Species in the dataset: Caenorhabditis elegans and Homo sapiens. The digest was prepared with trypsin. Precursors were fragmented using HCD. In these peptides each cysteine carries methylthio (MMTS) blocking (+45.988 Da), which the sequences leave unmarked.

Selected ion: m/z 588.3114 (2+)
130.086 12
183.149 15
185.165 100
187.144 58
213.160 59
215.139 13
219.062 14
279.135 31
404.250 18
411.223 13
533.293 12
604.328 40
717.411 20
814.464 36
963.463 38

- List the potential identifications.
  VICPIAEVGTK
Reliability: 0.99
Also possible: nothing close

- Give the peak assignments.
  130.086 is y1-NH3; 185.165 is a2; 213.160 is b2; 404.250 is y4; 411.223 is int. PIAE; 533.293 is y5; 604.328 is y6; 717.411 is y7; 814.464 is y8; 963.463 is y9

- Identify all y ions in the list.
  y4, y5, y6, y7, y8 and y9.